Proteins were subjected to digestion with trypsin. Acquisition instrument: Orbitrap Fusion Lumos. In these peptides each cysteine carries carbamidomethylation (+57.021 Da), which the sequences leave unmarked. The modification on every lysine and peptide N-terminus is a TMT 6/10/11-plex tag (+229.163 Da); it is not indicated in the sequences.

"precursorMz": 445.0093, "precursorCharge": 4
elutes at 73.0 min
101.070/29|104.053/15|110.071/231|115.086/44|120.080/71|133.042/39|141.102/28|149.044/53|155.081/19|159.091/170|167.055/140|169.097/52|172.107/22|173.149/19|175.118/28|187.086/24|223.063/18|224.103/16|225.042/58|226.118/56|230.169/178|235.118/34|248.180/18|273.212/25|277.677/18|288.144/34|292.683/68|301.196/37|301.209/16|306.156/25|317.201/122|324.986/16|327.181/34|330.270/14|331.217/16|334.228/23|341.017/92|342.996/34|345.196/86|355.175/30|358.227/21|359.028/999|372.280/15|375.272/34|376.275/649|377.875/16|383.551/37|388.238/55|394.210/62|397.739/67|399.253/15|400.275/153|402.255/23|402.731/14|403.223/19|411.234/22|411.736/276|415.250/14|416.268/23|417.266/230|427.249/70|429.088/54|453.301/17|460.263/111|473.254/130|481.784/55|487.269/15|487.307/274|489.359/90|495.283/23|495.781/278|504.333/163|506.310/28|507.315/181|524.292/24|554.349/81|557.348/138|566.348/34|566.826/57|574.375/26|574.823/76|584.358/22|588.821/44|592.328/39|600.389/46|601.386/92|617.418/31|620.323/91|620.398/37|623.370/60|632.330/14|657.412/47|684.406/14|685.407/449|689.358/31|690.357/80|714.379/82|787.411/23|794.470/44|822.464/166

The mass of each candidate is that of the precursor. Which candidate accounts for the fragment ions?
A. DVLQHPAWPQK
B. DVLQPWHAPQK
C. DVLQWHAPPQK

A: DVLQHPAWPQK.

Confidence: confident
Annotated peaks: 101.070 Imm-Q, 110.071 Imm-H, 141.102 int PA-28, 159.091 Imm-W, 169.097 int PA, 226.118 int PQ, 230.169 cleaved tag, 235.118 int HP, 292.683 y3-17^2, 301.196 y3^2, 306.156 int HPA, 317.201 a1, 345.196 b1, 355.175 int PAW, 376.275 y1, 402.731 b5-18^2, 403.223 b5-17^2, 411.736 b5^2, 416.268 a2, 460.263 b6^2, 487.269 b7-17^2, 487.307 y2-17, 495.781 b7^2, 504.333 y2, 557.348 b3, 584.358 y3-17, 588.821 b8^2, 601.386 y3, 657.412 a4, 685.407 b4, 794.470 a5, 822.464 b5